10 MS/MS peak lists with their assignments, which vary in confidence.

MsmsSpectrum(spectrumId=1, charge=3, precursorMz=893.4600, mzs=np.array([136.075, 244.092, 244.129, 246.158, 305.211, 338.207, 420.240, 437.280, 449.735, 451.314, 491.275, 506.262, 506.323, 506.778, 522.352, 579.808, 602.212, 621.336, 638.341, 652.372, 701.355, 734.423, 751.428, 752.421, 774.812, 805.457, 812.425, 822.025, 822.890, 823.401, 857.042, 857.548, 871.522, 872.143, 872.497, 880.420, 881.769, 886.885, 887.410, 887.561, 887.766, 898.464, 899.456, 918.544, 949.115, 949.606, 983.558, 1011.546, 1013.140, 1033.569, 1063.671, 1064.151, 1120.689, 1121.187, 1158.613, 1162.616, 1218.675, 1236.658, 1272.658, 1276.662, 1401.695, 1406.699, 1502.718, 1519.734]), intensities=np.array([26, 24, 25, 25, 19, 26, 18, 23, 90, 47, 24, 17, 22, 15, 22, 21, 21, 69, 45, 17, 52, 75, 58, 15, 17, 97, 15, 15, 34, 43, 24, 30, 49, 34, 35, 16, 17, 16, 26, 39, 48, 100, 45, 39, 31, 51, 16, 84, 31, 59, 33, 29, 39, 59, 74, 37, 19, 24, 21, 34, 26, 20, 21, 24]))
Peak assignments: y2 +AR = 246.158, y5 +DFL = 621.336, y6 +I = 734.423, y7 +A = 805.457, y8 +L = 918.544, y9 +D = 1033.569, y10 +E = 1162.616, y11 +N = 1276.662, y13 +NE = 1519.734, b1 +[iTRAQ8plex]-N[Deamidated] = 420.240, b2 +A = 491.275, b3 +F = 638.341, b4 +L = 751.428, b5 +M[Oxidation] = 898.464, b6 +L = 1011.546, b7 +F = 1158.613, b8 +N = 1272.658, b9 +E = 1401.695, y13-NH3 = 1502.718, a6 = 983.558, internal NE = 244.092, tag ion = 305.211
Sequence: [iTRAQ8plex]-N[Deamidated]AFLM[Oxidation]LFNENEDLAIDFLAR via the M+1 peak
Reliability: probable
Formula: C114[13C]7H185N28[15N]O37S
Bonds covered: 16 of 19

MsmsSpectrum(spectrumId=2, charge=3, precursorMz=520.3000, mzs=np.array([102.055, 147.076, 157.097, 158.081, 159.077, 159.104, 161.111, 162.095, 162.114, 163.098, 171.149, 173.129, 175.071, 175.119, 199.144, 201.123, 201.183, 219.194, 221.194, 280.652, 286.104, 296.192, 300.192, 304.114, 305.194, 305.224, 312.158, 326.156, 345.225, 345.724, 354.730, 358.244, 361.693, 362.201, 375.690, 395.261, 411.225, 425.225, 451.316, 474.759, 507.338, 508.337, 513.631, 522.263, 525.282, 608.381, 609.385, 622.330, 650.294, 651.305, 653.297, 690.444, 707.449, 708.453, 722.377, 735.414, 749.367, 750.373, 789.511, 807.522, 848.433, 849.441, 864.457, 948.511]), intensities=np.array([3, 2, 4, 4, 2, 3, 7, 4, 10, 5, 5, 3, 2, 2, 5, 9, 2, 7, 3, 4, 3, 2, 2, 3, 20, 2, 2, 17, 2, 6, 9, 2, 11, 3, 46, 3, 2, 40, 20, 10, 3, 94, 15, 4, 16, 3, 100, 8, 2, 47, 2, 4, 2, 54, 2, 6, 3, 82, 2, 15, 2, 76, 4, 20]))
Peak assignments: y1 +K[iTRAQ8plex] = 451.316, y2 +G = 508.337, y3 +T = 609.385, y3(2+) = 305.194, y4 +V = 708.453, y4(2+) = 354.730, y5 +V = 807.522, b2 +[iTRAQ8plex]-GC[Carbamidomethyl] = 522.263, b3 +E = 651.305, b4 +V = 750.373, b5 +V = 849.441, b6 +V = 948.511, y3-H2O(2+) = 296.192, y4-H2O = 690.444, y4-H2O(2+) = 345.724, y5-H2O = 789.511, y5-H2O(2+) = 395.261, a4 = 722.377, p-H2O(3+) = 513.631, internal TG = 159.077, internal VV-CO = 171.149, internal VT-CO = 173.129, internal VV = 199.144, internal VT = 201.123, internal VVT = 300.192, immonium E = 102.055
Sequence: [iTRAQ8plex]-GC[Carbamidomethyl]EVVVTGK[iTRAQ8plex] via the M+2 peak
Reliability: confident
Formula: C53[13C]14H117N17[15N]2O20S
Bonds covered: 7 of 8
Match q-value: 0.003

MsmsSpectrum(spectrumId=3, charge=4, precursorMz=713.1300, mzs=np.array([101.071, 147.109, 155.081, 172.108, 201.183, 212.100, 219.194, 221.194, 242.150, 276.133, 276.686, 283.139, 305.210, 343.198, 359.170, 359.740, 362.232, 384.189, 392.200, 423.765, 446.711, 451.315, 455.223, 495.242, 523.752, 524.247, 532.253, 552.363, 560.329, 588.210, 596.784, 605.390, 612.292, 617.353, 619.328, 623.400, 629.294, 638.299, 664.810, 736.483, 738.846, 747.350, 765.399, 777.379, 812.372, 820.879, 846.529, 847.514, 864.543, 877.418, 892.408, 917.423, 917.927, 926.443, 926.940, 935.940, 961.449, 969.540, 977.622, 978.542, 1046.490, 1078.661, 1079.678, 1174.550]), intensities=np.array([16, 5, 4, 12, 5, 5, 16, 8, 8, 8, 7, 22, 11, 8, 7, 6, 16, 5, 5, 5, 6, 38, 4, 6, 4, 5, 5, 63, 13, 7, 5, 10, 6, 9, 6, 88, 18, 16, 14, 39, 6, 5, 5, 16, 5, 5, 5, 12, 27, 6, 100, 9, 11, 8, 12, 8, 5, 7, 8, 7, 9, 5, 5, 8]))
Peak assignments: y1 +K[iTRAQ8plex] = 451.315, y2 +T = 552.363, y2(2+) = 276.686, y3 +A = 623.400, y4 +I = 736.483, y5 +Q = 864.543, y6 +L = 977.622, y7 +T = 1078.661, b1 +[iTRAQ8plex]-G = 362.232, b3 +PT = 560.329, b4 +G = 617.353, b5 +C[Carbamidomethyl] = 777.379, b6 +D = 892.408, b8 +PG = 1046.490, b9 +Q = 1174.550, y3-H2O = 605.390, y4-H2O(2+) = 359.740, y5-H2O = 846.529, y5-NH3 = 847.514, y5-H2O(2+) = 423.765, y15-NH3(2+) = 969.540, internal PG = 155.081, internal LQ = 242.150, internal FQ = 276.133, internal PGQ = 283.139, internal QTL = 343.198, internal PGQTA = 455.223, internal FFQT = 524.247, immonium Q = 101.071, tag ion = 305.210
Sequence: [iTRAQ8plex]-GPTGC[Carbamidomethyl]DPGQTAFFQTLQIATK[iTRAQ8plex] via the M+3 peak
Reliability: probable
Formula: C112[13C]14H200N32[15N]2O38S
Bonds covered: 14 of 20
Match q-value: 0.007

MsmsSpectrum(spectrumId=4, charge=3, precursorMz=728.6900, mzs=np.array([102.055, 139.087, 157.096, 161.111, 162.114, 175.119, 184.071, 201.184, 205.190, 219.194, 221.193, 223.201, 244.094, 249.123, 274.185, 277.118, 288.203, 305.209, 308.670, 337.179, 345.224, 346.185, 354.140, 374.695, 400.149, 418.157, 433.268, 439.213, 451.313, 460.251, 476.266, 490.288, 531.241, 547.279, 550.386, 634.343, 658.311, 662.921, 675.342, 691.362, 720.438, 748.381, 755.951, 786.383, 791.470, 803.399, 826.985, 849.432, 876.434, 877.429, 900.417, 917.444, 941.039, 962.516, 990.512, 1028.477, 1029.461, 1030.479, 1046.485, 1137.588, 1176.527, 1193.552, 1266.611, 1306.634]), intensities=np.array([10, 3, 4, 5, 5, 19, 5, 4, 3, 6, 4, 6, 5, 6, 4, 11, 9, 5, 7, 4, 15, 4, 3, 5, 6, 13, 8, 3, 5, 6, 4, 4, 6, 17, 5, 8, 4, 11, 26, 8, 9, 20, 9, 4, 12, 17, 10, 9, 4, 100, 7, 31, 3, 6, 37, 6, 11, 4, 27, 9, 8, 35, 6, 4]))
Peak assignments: y1 +R = 175.119, y2 +V = 274.185, y3 +A = 345.224, y4 +D = 460.251, y5 +S = 547.279, y6 +Q = 675.342, y7 +Q = 803.399, y8 +N = 917.444, y9 +E = 1046.485, y10 +F = 1193.552, y11 +I = 1306.634, b2 +[iTRAQ8plex]-GA = 433.268, b3 +G = 490.288, b5 +GS = 634.343, b6 +G = 691.362, b7 +G = 748.381, b8 +E = 877.429, b9 +I = 990.512, b10 +F = 1137.588, b11 +E = 1266.611, y6-NH3 = 658.311, y7-NH3 = 786.383, y8-NH3 = 900.417, y9-H2O = 1028.477, y9-NH3 = 1029.461, y10-NH3 = 1176.527, a8 = 849.432, a9 = 962.516, internal EN = 244.094, internal FE-CO = 249.123, internal FE = 277.118, immonium E = 102.055, tag ion = 305.209
Sequence: [iTRAQ8plex]-GAGGSGGEIFENQQSDAVR via the M+1 peak
Reliability: confident
Formula: C83[13C]7H143N28[15N]O34
Bonds covered: 16 of 18
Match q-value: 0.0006

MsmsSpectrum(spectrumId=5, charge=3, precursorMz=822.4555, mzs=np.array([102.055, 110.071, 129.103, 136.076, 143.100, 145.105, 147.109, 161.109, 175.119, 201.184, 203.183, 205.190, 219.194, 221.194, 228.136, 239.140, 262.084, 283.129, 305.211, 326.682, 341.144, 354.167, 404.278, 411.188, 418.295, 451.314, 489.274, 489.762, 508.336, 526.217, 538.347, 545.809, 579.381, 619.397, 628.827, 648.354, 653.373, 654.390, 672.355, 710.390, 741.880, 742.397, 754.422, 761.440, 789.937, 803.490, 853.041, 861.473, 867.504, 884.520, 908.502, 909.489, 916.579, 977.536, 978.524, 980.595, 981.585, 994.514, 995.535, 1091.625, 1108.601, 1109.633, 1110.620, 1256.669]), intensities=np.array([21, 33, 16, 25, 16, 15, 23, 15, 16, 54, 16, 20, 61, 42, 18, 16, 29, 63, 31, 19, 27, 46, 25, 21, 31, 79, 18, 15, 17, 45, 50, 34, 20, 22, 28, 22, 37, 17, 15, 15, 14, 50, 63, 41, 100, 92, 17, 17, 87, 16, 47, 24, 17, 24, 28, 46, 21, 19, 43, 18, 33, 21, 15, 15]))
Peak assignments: y1 +K[iTRAQ8plex] = 451.314, y2 +S = 538.347, y3 +D = 653.373, y4 +T = 754.422, y5 +L = 867.504, y6 +I = 980.595, b1 +[iTRAQ8plex]-V = 404.278, b3 +DE = 648.354, b4 +L = 761.440, b5 +F = 908.502, b6 +S = 995.535, b7 +I = 1108.601, b6-H2O = 977.536, immonium E = 102.055, tag ion = 305.211
Sequence: [iTRAQ8plex]-VDELFSIM[Oxidation]N[Deamidated]LILTDSK[iTRAQ8plex] via the M+2 peak
Reliability: possible
Next best: [iTRAQ8plex]-VDELFSIM[Oxidation]NLILTDSK[iTRAQ8plex] via the M+3 peak - possible

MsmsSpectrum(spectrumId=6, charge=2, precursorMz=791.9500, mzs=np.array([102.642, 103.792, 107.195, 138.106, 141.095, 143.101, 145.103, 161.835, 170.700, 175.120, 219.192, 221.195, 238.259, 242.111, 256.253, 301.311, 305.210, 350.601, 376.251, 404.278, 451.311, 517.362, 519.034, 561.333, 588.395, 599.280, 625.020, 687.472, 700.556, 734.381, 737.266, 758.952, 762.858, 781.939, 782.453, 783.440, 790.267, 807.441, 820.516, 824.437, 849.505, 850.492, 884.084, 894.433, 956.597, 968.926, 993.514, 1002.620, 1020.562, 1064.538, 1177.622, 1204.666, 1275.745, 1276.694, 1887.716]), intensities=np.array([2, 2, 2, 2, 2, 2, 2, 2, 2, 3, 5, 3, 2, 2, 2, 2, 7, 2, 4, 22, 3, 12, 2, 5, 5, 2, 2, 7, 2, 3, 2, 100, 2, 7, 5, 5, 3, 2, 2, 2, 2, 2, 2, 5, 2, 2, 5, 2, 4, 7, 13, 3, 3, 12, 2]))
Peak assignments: y1 +R = 175.120, y5 = 561.333, y8 +AM[Oxidation]D = 894.433, y9 +V = 993.514, y10 +A = 1064.538, y11 +L = 1177.622, b1 +[iTRAQ8plex]-V = 404.278, b2 +L = 517.362, b3 +A = 588.395, b4 +V = 687.472, b7 +AM[Oxidation]D = 1020.562, p-CH4SO(2+) = 758.952, p-H2O(2+) = 781.939, p-NH3(2+) = 782.453, tag ion = 305.210
Sequence: [iTRAQ8plex]-VLAVAM[Oxidation]DVVTSR via the M+2 peak
Reliability: confident
Formula: C61[13C]7H121N18[15N]O21S
Bonds covered: 6 of 11
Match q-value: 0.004

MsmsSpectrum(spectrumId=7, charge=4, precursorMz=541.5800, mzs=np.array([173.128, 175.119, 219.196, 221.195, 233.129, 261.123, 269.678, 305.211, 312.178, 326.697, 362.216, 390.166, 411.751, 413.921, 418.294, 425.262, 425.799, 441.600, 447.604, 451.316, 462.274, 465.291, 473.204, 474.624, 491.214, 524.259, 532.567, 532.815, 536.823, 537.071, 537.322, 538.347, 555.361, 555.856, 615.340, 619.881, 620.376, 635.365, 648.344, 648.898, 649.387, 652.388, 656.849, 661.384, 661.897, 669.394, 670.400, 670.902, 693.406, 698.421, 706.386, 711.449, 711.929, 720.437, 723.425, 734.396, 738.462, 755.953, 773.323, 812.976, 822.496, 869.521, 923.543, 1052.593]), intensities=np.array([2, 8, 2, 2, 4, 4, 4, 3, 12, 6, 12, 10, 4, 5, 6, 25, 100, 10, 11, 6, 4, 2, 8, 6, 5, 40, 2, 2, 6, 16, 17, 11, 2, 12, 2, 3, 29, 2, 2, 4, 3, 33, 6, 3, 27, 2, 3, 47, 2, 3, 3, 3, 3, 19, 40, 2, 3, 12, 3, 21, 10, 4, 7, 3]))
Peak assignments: y1 +R = 175.119, y2 +H = 312.178, y3 +I = 425.262, y4 +L = 538.347, y4(2+) = 269.678, y5 +N = 652.388, y5(2+) = 326.697, y6 +A = 723.425, y6(2+) = 362.216, y7 +V = 822.496, y7(2+) = 411.751, y8 +T = 923.543, y8(2+) = 462.274, y9 +E = 1052.593, y11(2+) +PY = 656.849, b1 +[iTRAQ8plex]-L = 418.294, b2(2+) +K[iTRAQ8plex] = 425.799, b4(2+) +PY = 555.856, b5(2+) +E = 620.376, b6(2+) +T = 670.902, b7(2+) +V = 720.437, b8(2+) +A = 755.953, b9(2+) +N = 812.976, b10(2+) +L = 869.521, y5-NH3 = 635.365, y6-NH3 = 706.386, y11-NH3(2+) = 648.344, b6-H2O(2+) = 661.897, b7-NH3(2+) = 711.929, p-H2O(4+) = 536.823, p-NH3(4+) = 537.071, internal PY-CO = 233.129, internal PY = 261.123, internal PYE = 390.166, internal PYET = 491.214, tag ion = 305.211, p-NH3(4+)+i = 537.322
Sequence: [iTRAQ8plex]-LK[iTRAQ8plex]PYETVANLIHR via the M+1 peak
Reliability: confident
Formula: C85[13C]14H164N26[15N]2O25
Bonds covered: 11 of 12
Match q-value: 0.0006

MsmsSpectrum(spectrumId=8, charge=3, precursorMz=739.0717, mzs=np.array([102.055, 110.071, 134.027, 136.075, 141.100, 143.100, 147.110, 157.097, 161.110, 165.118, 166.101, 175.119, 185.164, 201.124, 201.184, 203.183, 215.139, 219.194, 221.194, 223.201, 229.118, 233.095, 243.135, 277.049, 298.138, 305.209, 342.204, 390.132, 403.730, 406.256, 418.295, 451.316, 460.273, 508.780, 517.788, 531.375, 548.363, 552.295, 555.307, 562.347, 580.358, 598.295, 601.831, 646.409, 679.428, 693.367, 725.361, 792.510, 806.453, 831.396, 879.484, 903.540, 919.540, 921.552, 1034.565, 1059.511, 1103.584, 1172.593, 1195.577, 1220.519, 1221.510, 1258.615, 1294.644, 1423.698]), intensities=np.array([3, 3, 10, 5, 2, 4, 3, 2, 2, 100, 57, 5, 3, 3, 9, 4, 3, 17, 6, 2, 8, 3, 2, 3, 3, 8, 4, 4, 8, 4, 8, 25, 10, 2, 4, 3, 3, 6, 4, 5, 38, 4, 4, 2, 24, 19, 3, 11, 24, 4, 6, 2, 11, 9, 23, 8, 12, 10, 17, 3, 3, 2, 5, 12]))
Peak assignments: y1 +K[iTRAQ8plex] = 451.316, y2 +E = 580.358, y3 +V = 679.428, y4 +L = 792.510, y5 +E = 921.552, b1 +[iTRAQ8plex]-T = 406.256, b4 +TGE = 693.367, b5 +I = 806.453, b6 +L = 919.540, b7 +D = 1034.565, y2-H2O = 562.347, y5-H2O = 903.540, immonium E = 102.055, tag ion = 305.209
Sequence: [iTRAQ8plex]-TTGEILDC[Carbamidomethyl]VELVEK[iTRAQ8plex] via the M+1 peak
Reliability: confident
Formula: C82[13C]14H164N22[15N]2O32S
Bonds covered: 10 of 13
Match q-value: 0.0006

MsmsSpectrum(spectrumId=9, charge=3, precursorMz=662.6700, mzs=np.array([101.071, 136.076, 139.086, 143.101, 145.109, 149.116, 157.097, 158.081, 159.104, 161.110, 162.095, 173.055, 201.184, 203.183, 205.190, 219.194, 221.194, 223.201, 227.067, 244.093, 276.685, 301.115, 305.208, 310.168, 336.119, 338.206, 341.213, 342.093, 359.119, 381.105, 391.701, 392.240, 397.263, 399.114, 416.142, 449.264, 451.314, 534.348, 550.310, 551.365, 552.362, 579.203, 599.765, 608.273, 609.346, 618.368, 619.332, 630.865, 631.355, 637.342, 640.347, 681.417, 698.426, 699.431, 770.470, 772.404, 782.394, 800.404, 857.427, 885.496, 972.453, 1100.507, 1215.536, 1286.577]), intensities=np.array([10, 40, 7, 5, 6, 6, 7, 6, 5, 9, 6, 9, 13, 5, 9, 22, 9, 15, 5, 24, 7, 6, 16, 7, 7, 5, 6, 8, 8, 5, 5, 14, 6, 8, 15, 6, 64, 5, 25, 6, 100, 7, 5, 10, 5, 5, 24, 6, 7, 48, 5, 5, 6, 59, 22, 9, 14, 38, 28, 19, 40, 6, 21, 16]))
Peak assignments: y1 +K[iTRAQ8plex] = 451.314, y2 +T = 552.362, y2(2+) = 276.685, y3 +F = 699.431, y4 +A = 770.470, y5 +D = 885.496, b1 +[iTRAQ8plex]-S = 392.240, b2 +G = 449.264, b3 +T = 550.310, b4 +S = 637.342, b5 +Y = 800.404, b6 +G = 857.427, b7 +D = 972.453, b8 +Q = 1100.507, b9 +D = 1215.536, b10 +A = 1286.577, y2-H2O = 534.348, y3-H2O = 681.417, y3-H2O(2+) = 341.213, b4-H2O = 619.332, b5-H2O = 782.394, a4 = 609.346, internal GD = 173.055, internal DQ = 244.093, internal GDQ = 301.115, internal YGD = 336.119, internal DQD = 359.119, internal GDQD = 416.142, immonium Q = 101.071, immonium Y = 136.076
Sequence: [iTRAQ8plex]-SGTSYGDQDAFTK[iTRAQ8plex] via the M+1 peak
Reliability: confident
Formula: C72[13C]14H133N21[15N]2O30
Bonds covered: 12 of 12
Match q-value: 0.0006

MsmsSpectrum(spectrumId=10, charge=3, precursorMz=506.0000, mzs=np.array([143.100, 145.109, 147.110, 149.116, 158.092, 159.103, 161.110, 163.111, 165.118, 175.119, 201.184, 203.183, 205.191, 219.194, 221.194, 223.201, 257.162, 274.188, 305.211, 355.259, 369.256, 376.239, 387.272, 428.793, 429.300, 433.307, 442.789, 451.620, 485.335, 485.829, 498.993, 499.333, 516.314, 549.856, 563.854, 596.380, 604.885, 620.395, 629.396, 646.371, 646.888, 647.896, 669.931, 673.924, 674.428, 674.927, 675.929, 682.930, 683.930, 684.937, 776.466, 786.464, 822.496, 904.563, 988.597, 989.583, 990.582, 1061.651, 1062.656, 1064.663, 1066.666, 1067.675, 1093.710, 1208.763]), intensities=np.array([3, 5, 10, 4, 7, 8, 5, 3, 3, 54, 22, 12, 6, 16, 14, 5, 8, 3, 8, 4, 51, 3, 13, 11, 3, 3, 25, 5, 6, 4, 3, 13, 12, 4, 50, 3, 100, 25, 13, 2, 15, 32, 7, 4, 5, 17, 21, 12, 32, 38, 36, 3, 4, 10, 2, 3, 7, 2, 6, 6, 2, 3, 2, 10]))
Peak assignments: y1 +R = 175.119, y2 +V = 274.188, y3 +L = 387.272, y4 +E = 516.314, y5 +I = 629.396, y6 +F = 776.466, b1(2+) +[iTRAQ8plex]-K[iTRAQ8plex] = 369.256, b2(2+) +F = 442.789, b3(2+) +I = 499.333, b4(2+) +E = 563.854, b5(2+) +L = 620.395, b6(2+) +V = 669.931, y1-NH3 = 158.092, y2-NH3 = 257.162, p-H2O(3+) = 498.993, tag ion = 305.211
Sequence: [iTRAQ8plex]-K[iTRAQ8plex]FIELVR via the M+3 peak
Reliability: confident
Formula: C57[13C]14H121N17[15N]2O16
Bonds covered: 6 of 6

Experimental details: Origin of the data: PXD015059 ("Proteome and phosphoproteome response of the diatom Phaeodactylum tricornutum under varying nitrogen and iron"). Taxonomy: Phaeodactylum tricornutum. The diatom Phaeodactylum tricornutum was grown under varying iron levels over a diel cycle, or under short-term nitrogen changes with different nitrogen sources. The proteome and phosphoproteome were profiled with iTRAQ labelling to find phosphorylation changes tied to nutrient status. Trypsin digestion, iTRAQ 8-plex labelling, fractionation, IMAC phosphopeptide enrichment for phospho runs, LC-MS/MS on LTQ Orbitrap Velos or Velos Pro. Enzyme used for proteolysis: trypsin. MS instrument: LTQ Orbitrap Velos.